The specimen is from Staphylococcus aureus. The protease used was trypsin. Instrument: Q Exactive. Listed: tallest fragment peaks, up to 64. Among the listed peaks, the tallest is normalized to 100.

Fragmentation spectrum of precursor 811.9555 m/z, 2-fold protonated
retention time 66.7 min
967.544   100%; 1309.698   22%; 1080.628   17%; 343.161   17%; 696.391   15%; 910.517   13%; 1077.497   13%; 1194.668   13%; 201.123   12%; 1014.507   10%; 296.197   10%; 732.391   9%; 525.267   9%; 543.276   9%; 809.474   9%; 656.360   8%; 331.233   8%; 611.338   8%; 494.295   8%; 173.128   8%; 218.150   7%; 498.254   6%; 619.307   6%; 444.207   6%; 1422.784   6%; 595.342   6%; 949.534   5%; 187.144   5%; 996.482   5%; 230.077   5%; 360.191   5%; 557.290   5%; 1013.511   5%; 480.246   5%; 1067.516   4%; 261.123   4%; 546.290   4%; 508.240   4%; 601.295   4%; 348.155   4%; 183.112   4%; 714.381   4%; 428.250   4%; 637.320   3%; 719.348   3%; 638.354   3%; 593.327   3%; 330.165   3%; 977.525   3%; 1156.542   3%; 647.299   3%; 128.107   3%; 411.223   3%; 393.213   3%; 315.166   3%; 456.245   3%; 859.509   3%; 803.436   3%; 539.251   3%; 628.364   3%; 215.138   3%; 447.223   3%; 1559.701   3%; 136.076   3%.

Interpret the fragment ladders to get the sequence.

Precursor: m/z 811.9555; charge: 2+; neutral mass: 1621.896 Da.

y series from the C-terminal end, starting value H2O + H+ (19.018):
y2 218.150: +199.132 = a mass that would fit A + K
y3 331.233: +113.083 = L/I
y4 494.295: +163.062 = Y
y5 595.342: +101.047 = T
y6 696.391: +101.049 = T
y7 809.474: +113.083 = L/I
y8 910.517: +101.043 = T
y9 967.544: +57.027 = G
y10 1080.628: +113.084 = L/I
y11 1194.668: +114.040 = N
y12 1309.698: +115.030 = D
y13 1422.784: +113.086 = L/I
Remainder from the last y ion to MH+: 200.12 = a mass that would fit L/I + S, or T + V

b ladder as read from the N-terminus, with a proton (1.007) as the base:
b2 201.123: +200.116 = a mass that would fit L/I + S, or T + V
b? 543.276: +342.153 = an open gap
b? 656.360: +113.084 = L/I

Partial sequence: <gap 200.116>LDNLGTLTTYL<gap 199.132>. Each L may be isoleucine.

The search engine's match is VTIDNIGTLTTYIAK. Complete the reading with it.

The gap of 200.116 is VT, calculated 200.116.
The gap of 199.132 is AK, calculated 199.132.
The peptide's calculated mass is 1621.893 Da.

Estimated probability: 99%
Interpreted peaks:
- imm(Y), 136.076
- a2+, 173.128
- b2-H2O+, 183.112
- TI-CO internal, 187.144
- b2+, 201.123
- TI internal, 215.138
- y2+, 218.150
- DN internal, 230.077
- b3-H2O+, 296.197
- TID internal, 330.165
- y3+, 331.233
- IDN internal, 343.161
- b4-H2O+, 411.223
- TIDN internal, 444.207
- IDNI internal, 456.245
- y4+, 494.295
- b5-H2O+, 525.267
- b5+, 543.276
- y5+, 595.342
- a6+, 628.364
- b6-H2O+, 638.354
- b6+, 656.360
- y6+, 696.391
- p-NH3++, 803.436
- y7+, 809.474
- y8+, 910.517
- y9-H2O+, 949.534
- y9+, 967.544
- y10+, 1080.628
- y11+, 1194.668
- y12+, 1309.698
- y13+, 1422.784